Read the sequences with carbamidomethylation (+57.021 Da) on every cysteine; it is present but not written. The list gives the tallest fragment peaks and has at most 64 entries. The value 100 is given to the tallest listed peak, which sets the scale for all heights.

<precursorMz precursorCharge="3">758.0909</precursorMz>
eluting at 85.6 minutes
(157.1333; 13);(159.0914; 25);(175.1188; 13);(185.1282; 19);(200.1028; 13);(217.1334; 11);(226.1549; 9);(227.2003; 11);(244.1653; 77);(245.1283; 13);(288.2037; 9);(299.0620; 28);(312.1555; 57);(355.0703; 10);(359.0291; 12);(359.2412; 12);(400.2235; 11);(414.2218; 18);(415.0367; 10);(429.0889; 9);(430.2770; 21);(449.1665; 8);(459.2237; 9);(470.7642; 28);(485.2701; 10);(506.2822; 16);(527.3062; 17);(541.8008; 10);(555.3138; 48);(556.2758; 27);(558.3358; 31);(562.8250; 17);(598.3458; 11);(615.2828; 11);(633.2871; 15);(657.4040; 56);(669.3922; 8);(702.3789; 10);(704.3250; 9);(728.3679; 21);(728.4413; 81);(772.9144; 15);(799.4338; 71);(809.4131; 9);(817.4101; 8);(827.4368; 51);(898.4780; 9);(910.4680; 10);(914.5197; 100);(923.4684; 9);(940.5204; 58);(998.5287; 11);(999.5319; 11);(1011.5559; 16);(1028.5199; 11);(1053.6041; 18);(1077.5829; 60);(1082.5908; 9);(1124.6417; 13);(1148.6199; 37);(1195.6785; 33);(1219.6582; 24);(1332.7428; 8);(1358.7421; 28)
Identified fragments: 175.1188 -> y1 +R | 288.2037 -> y2 +L | 359.2412 -> y3 +A | 430.2770 -> y4 +A | 558.3358 -> y5 +Q | 657.4040 -> y6 +V | 728.4413 -> y7 +A | 914.5197 -> y8 +W | 1077.5829 -> y9 +Y | 1148.6199 -> y10 +A | 1219.6582 -> y11 +A | 1332.7428 -> y12 +L | 728.3679 -> b7 | 827.4368 -> b8 +V | 414.2218 -> b8 2+ | 940.5204 -> b9 +I | 470.7642 -> b9 2+ | 1053.6041 -> b10 +L | 527.3062 -> b10 2+ | 1124.6417 -> b11 +A | 562.8250 -> b11 2+ | 1195.6785 -> b12 +A | 598.3458 -> b12 2+ | 1358.7421 -> b13 +Y | 772.9144 -> b14 2+ +W | 799.4338 -> b15-H2O 2+ | 200.1028 -> QA internal | 159.0914 -> W immonium
Best hit: ISGRQADVILAAYWAVQAALR (confidence 99%)
Mods: none; Theoretical neutral mass: 2271.2488 Da; Mass error: +0.9 ppm; Matched intensity: 61%; Residues whose order the peaks leave open: I1-D7
Probable co-eluting peptide: IADGFELAAQCAIKQLDAIAQPFPVDPK, charge 4, m/z 757.40; its peaks: 185.1282 -> b2 | 244.1653 -> y2 | 555.3138 -> y5 | 633.2871 -> b6 | 702.3789 -> y6 | 817.4101 -> b8 | 998.5287 -> y9

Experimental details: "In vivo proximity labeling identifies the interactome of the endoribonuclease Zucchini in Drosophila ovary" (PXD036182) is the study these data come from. Taxon: Drosophila melanogaster. Recorded for this sample: material: ovary; genotype: transgenic Zucchini-TurboID; treatment: bait: Zucchini-TurboID; extract: streptavidin-enriched biotinylated peptides. Digested with trypsin. The fragmentation method was HCD, and the measurements were made on Orbitrap Eclipse.